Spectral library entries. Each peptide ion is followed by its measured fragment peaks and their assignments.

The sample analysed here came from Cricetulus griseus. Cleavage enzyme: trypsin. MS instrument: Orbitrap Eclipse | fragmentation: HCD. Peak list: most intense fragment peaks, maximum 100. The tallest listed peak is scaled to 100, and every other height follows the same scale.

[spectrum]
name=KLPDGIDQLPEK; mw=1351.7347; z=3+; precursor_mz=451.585
#mass/charge | int [%] | annotation
141.1015 | 9 | 
143.1176 | 17 | 
147.1124 | 84 | y1
157.0971 | 9 | 
157.1331 | 26 | 
159.0910 | 11 | 
169.1337 | 9 | 
170.0921 | 19 | 
171.1132 | 12 | 
171.1496 | 10 | 
173.1281 | 21 | 
175.1187 | 40 | 
183.1495 | 15 | 
185.0923 | 12 | 
185.1281 | 12 | 
185.1647 | 31 | 
187.1077 | 10 | y3²⁺
187.1443 | 11 | 
197.1284 | 15 | 
198.0869 | 13 | 
198.1068 | 11 | 
199.1073 | 18 | 
199.1800 | 12 | 
201.1228 | 23 | 
212.1021 | 53 | 
213.1597 | 15 | 
215.1387 | 16 | 
227.1027 | 21 | 
236.1500 | 13 | 
237.1238 | 16 | 
242.1852 | 11 | b2
244.0924 | 20 | 
249.1602 | 15 | 
258.1425 | 9 | y2-H2O
260.1968 | 21 | 
268.1658 | 9 | 
269.1250 | 64 | 
269.6199 | 10 | 
270.1088 | 12 | 
276.1562 | 10 | y2
288.2024 | 70 | 
325.1872 | 19 | 
353.1829 | 24 | 
355.1965 | 16 | y3-H2O
370.2170 | 24 | 
373.2069 | 97 | y3
383.1911 | 19 | 
383.6446 | 19 | 
392.1570 | 52 | 
395.2008 | 9 | 
400.7311 | 14 | 
412.2205 | 8 | 
423.1975 | 18 | 
425.2619 | 11 | 
429.5713 | 9 | 
429.9045 | 17 | 
442.2488 | 10 | 
455.3120 | 12 | 
466.2669 | 9 | 
471.2927 | 100 | 
483.3020 | 52 | 
486.2901 | 25 | y4
490.2660 | 11 | 
494.2579 | 13 | b5-NH3
498.2202 | 13 | 
511.2877 | 45 | b5
534.2686 | 21 | 
537.2402 | 10 | 
556.2974 | 15 | 
570.3628 | 29 | 
575.3136 | 12 | 
584.3765 | 9 | 
596.3751 | 10 | 
614.2756 | 19 | 
619.7960 | 9 | 
628.3073 | 22 | 
641.3231 | 12 | 
671.3301 | 15 | 
685.3864 | 30 | 
686.2510 | 11 | 
688.3934 | 25 | 
689.3806 | 22 | 
701.4180 | 13 | 
704.3941 | 17 | 
717.4106 | 20 | 
729.3746 | 58 | y6
731.4009 | 9 | 
739.3890 | 10 | b7
756.3701 | 10 | 
758.3570 | 47 | 
783.3081 | 21 | 
785.3175 | 13 | 
788.4484 | 32 | 
789.4413 | 12 | 
798.4472 | 21 | 
803.4229 | 14 | 
816.4256 | 13 | 
867.4536 | 13 | b8
882.3829 | 15 | 
930.4717 | 14 | 
Match confidence: almost certain, 99%

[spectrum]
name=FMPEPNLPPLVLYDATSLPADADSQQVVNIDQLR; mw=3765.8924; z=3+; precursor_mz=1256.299
#mass/charge | int [%] | annotation
284.1241 | 5 | int(PAD)
288.2030 | 5 | y2
325.1872 | 8 | int(PNL)
350.1348 | 5 | int(YDA)
392.1813 | 7 | int(LYD)
407.2629 | 6 | int(PPLV)
416.2593 | 16 | y3
438.1942 | 4 | 
455.2236 | 3 | 
470.1896 | 7 | int(PADAD)
505.2098 | 4 | b4
520.3478 | 8 | int(PPLVL)
531.2880 | 25 | y4
551.2837 | 21 | int(PEPNL)
603.2941 | 6 | 
618.3305 | 4 | 
633.3022 | 3 | 
644.3702 | 8 | y5
675.3613 | 5 | 
685.2801 | 7 | 
698.3327 | 3 | 
710.8808 | 3 | 
731.4491 | 3 | 
758.4136 | 40 | y6
798.4394 | 22 | 
801.4224 | 3 | 
813.3481 | 6 | 
829.3907 | 37 | b7
850.4213 | 3 | 
857.4861 | 28 | y7
869.4738 | 5 | 
870.4785 | 7 | 
876.4320 | 5 | y16-NH3²⁺
884.9453 | 20 | y16²⁺
885.4450 | 28 | y16²⁺ iso1
912.4101 | 7 | 
926.4607 | 4 | b8
941.4811 | 3 | y17²⁺
941.9907 | 6 | y17²⁺ iso1
952.5147 | 9 | 
956.5547 | 13 | y8
957.5516 | 14 | y8 iso1
970.5303 | 4 | 
971.5308 | 5 | 
1011.4717 | 6 | 
1021.5286 | 6 | 
1022.5366 | 7 | 
1039.5503 | 5 | 
1054.1000 | 5 | 
1054.5845 | 14 | 
1055.6044 | 4 | 
1084.6060 | 12 | y9
1086.5934 | 4 | 
1096.5326 | 3 | 
1136.5947 | 6 | b10
1152.6218 | 6 | 
1153.6207 | 7 | 
1212.6549 | 6 | y10
1213.6754 | 5 | 
1218.6353 | 5 | b11-NH3
1220.5895 | 3 | 
1235.6517 | 12 | b11
1239.5936 | 6 | 
1265.5918 | 10 | 
1266.5778 | 8 | 
1277.1958 | 4 | 
1299.6946 | 13 | y11
1332.7441 | 4 | 
1333.2147 | 5 | 
1342.7607 | 4 | 
1348.7231 | 7 | b12
1349.7443 | 11 | 
1352.6938 | 4 | 
1368.7572 | 7 | 
1403.7452 | 6 | 
1414.7341 | 7 | y12
1415.7310 | 11 | y12 iso1
1432.7922 | 3 | 
1433.2782 | 7 | 
1454.7352 | 3 | 
1462.7457 | 4 | 
1470.2803 | 6 | 
1485.7854 | 13 | y13
1487.7480 | 5 | 
1489.8258 | 8 | 
1546.3666 | 5 | 
1597.3928 | 5 | 
1600.7791 | 6 | y14
1601.8044 | 8 | 
1626.8073 | 4 | b14
1671.8193 | 4 | y15
1672.8357 | 5 | y15 iso1
1751.8729 | 10 | y16-NH3
1768.8929 | 75 | y16
1769.8795 | 100 | 
1881.9855 | 4 | y17
1882.9751 | 7 | y17 iso1
1969.9863 | 4 | 
1983.0240 | 5 | 
2000.0139 | 9 | 
Match confidence: almost certain, 99%

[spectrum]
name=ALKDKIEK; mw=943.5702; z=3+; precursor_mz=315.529
#mass/charge | int [%] | annotation
129.1020 | 100 | y1-H2O
130.0866 | 25 | y1-NH3
147.1119 | 28 | y1
157.1332 | 70 | a2
173.1284 | 9 | 
185.1288 | 13 | b2
194.6500 | 7 | 
242.1850 | 6 | int(LK)
250.6578 | 6 | y4-NH3²⁺
258.1452 | 14 | y2-H2O
276.1553 | 12 | y2
291.8521 | 11 | y7³⁺
357.2138 | 9 | int(LKD)
363.2143 | 9 | 
371.7297 | 6 | y6-H2O²⁺
372.2175 | 40 | y3-NH3
380.7325 | 56 | y6²⁺
389.2397 | 8 | y3
428.2612 | 9 | y7-H2O²⁺
437.2733 | 44 | y7²⁺
517.3287 | 6 | y4
614.3467 | 12 | y5-H2O
632.3584 | 43 | y5
760.4500 | 11 | y6
Match confidence: almost certain, 99%

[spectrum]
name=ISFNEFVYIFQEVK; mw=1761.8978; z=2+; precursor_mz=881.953
#mass/charge | int [%] | annotation
159.0915 | 3 | 
173.1278 | 13 | a2
175.1195 | 3 | 
183.1126 | 9 | b2-H2O
183.1490 | 3 | 
199.1797 | 3 | 
201.1231 | 18 | b2
207.1128 | 12 | int(SF-CO)
216.0996 | 4 | int(NE-CO)
217.0975 | 5 | int(SF-H2O)
226.0821 | 6 | int(NE-H2O)
227.1762 | 3 | 
234.1230 | 5 | int(FN-CO)
235.1080 | 6 | int(SF)
242.1486 | 3 | 
244.0926 | 19 | int(NE)
245.0898 | 3 | 
246.1817 | 11 | y2
249.1588 | 5 | 
251.1014 | 7 | 
261.1207 | 4 | 
261.1562 | 4 | 
262.1175 | 19 | int(FN)
276.1349 | 6 | int(FQ)
279.0978 | 5 | 
285.1577 | 3 | 
330.1812 | 16 | b3-H2O
349.1506 | 8 | int(SFN)
357.1681 | 3 | 
357.2151 | 7 | y3-H2O
374.1346 | 6 | 
375.2207 | 8 | y3
391.1606 | 31 | int(FNE)
399.2017 | 3 | 
405.1793 | 8 | int(FQE)
410.2036 | 4 | int(FVY)
417.2140 | 3 | 
445.2101 | 5 | b4-NH3
460.1841 | 7 | 
461.1694 | 6 | 
478.1924 | 13 | int(SFNE)
485.2705 | 3 | y4-H2O
486.2564 | 7 | y4-NH3
490.2294 | 5 | int(NEFV)
493.2062 | 7 | 
503.2816 | 14 | y4
518.2601 | 4 | int(IFQE)
521.2041 | 5 | 
523.2930 | 4 | int(FVYI)
538.2260 | 6 | int(FNEF)
546.2584 | 8 | 
573.2650 | 4 | b5-H2O
574.2518 | 8 | b5-NH3
575.2654 | 3 | 
580.2391 | 5 | 
591.2755 | 10 | b5
597.2692 | 4 | 
607.2486 | 8 | 
608.2413 | 5 | 
617.3248 | 3 | 
625.2679 | 7 | 
637.3027 | 3 | 
650.3495 | 54 | y5
653.2944 | 4 | 
679.2991 | 3 | 
681.3235 | 7 | 
693.3260 | 4 | 
706.3250 | 5 | 
721.3120 | 4 | b6-NH3
724.3289 | 5 | 
738.3517 | 5 | b6
763.4340 | 37 | y6
764.4280 | 8 | 
780.3860 | 8 | 
837.4176 | 6 | b7
854.4896 | 8 | 
869.3855 | 3 | 
887.3880 | 4 | 
926.4958 | 100 | y7
1000.4740 | 4 | b8
1002.5655 | 7 | 
1024.4424 | 3 | 
1025.5669 | 66 | y8
1028.5311 | 4 | 
1096.5500 | 3 | 
1097.5493 | 4 | 
1149.6116 | 4 | 
1150.6128 | 4 | 
1172.6313 | 69 | y9
1264.5399 | 4 | 
1283.6583 | 5 | y10-H2O
1284.6331 | 4 | 
1301.6737 | 28 | y10
1337.6732 | 4 | 
1340.6733 | 4 | 
1415.7135 | 32 | y11
1546.7490 | 3 | 
1562.7994 | 8 | y12
1649.8217 | 12 | y13
1650.7955 | 5 | 
Match confidence: almost certain, 99%

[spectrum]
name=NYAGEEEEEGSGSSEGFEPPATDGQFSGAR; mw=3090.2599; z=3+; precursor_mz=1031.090
#mass/charge | int [%] | annotation
250.1189 | 4 | a2
266.1478 | 2 | int(PPA)
272.1709 | 7 | 
278.1135 | 4 | b2
349.1477 | 3 | b3
413.2236 | 1 | 
434.2016 | 2 | 
504.2260 | 1 | 
535.2118 | 2 | b5
537.2782 | 2 | y5
544.7578 | 2 | y11-H2O²⁺
553.7597 | 9 | y11²⁺
581.2713 | 4 | 
593.2888 | 2 | y12-H2O²⁺
602.2901 | 100 | y12²⁺
602.6671 | 2 | 
602.8954 | 1 | 
630.1763 | 2 | 
664.2514 | 1 | b6
714.2701 | 1 | 
722.3550 | 10 | y7
793.2928 | 2 | b7
837.3807 | 6 | y8
843.3427 | 1 | 
855.3315 | 2 | 
856.3217 | 2 | 
900.3558 | 2 | 
905.2983 | 2 | b8-NH3
922.3365 | 3 | b8
938.4233 | 7 | y9
982.4519 | 2 | 
986.4163 | 2 | 
987.4448 | 1 | 
1009.4818 | 4 | y10
1010.4671 | 2 | 
1013.4864 | 3 | 
1021.9308 | 3 | 
1022.4072 | 7 | 
1034.3519 | 2 | b9-NH3
1051.3882 | 3 | b9
1052.3687 | 2 | 
1079.4091 | 2 | 
1106.5184 | 13 | y11
1173.4486 | 3 | 
1185.5513 | 2 | y12-H2O
1186.5337 | 2 | y12-NH3
1195.4329 | 2 | b11
1203.5725 | 47 | y12
1301.5065 | 2 | 
1315.5961 | 2 | y13-NH3
1332.6156 | 5 | y13
1339.5077 | 3 | b13
1555.5315 | 2 | 
1612.5780 | 4 | b16
1888.6838 | 3 | b18
1889.7247 | 2 | 
Match confidence: almost certain, 99%